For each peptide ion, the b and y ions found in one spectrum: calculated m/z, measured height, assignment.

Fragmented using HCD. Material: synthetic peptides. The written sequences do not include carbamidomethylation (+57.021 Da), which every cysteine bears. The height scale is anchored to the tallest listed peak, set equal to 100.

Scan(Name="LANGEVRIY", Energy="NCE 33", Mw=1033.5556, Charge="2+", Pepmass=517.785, Mz=np.array([182.0812, 185.1284, 295.1652, 299.1714, 451.2664, 550.3348, 679.3774, 736.3988, 850.4418, 921.4789]), i=np.array([49, 32, 6, 4, 13, 45, 11, 47, 100, 47]), annotation=["y1", "b2", "y2", "b3", "y3", "y4", "y5", "y6", "y7", "y8"])

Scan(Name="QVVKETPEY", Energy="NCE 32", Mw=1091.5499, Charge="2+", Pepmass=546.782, Mz=np.array([182.0812, 228.1343, 311.1237, 327.2027, 408.1765, 456.2453, 509.2242, 584.3402, 685.3879, 766.3618, 865.4302, 911.4833, 964.4986]), i=np.array([100, 16, 4, 5, 66, 9, 13, 4, 15, 21, 46, 13, 4]), annotation=["y1", "b2", "y2", "b3", "y3", "b8++", "y4", "b5", "b6", "y6", "y7", "b8", "y8"])

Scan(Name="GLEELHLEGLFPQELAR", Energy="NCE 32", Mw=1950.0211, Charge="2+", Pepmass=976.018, Mz=np.array([171.1128, 175.1190, 246.1561, 300.1554, 359.2401, 429.1980, 488.2827, 542.2820, 616.3413, 679.3409, 705.3804, 713.3940, 732.3801, 761.9225, 792.4250, 796.9014, 826.4437, 860.4625, 890.9650, 921.4677, 947.5071, 973.5466, 978.4891, 1030.5680, 1091.5731, 1159.6106, 1238.6416, 1272.6947, 1335.6943, 1409.7535, 1463.7529, 1522.8376, 1592.7955, 1651.8802, 1705.8795, 1776.9166, 1780.9229]), i=np.array([27, 23, 8, 25, 17, 37, 7, 14, 4, 74, 47, 80, 1, 8, 46, 1, 5, 48, 4, 26, 1, 14, 12, 81, 15, 100, 14, 78, 1, 43, 1, 6, 1, 1, 1, 1, 1]), annotation=["b2", "y1", "y2", "b3", "y3", "b4", "y4", "b5", "y5", "b6", "y12++", "y6", "b13++", "y13++", "b7", "b14++", "y14++", "y7", "y15++", "b8", "y16++", "y8", "b9", "y9", "b10", "y10", "b11", "y11", "b12", "y12", "b13", "y13", "b14", "y14", "b15", "b16", "y15"])

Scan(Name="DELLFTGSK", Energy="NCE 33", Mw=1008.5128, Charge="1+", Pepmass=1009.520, Mz=np.array([147.1128, 234.1448, 245.0768, 291.1663, 358.1609, 392.2140, 471.2449, 539.2824, 618.3134, 652.3665, 719.3610, 765.4505, 776.3825, 863.4146, 894.4931]), i=np.array([6, 9, 58, 27, 100, 57, 31, 51, 6, 19, 3, 9, 1, 1, 4]), annotation=["y1", "y2", "b2", "y3", "b3", "y4", "b4", "y5", "b5", "y6", "b6", "y7", "b7", "b8", "y8"])

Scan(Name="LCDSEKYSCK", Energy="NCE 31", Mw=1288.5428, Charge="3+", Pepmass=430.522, Mz=np.array([147.1128, 274.1220, 307.1435, 389.1489, 394.1755, 451.2078, 508.7213, 557.2388, 588.7366, 685.3338, 814.3763, 901.4084, 1016.4354]), i=np.array([12, 4, 10, 3, 18, 14, 31, 25, 100, 11, 3, 10, 5]), annotation=["y1", "b2", "y2", "b3", "y3", "y7++", "y8++", "y4", "y9++", "y5", "y6", "y7", "y8"])

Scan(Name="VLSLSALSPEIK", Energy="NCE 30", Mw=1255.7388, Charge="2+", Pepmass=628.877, Mz=np.array([147.1128, 213.1598, 260.1969, 300.1918, 486.2922, 500.3079, 571.3450, 573.3243, 686.4083, 757.4454, 844.4775, 957.5615, 1044.5935, 1157.6776]), i=np.array([14, 68, 16, 40, 47, 2, 3, 37, 26, 41, 90, 23, 100, 6]), annotation=["y1", "b2", "y2", "b3", "y4", "b5", "b6", "y5", "y6", "y7", "y8", "y9", "y10", "y11"])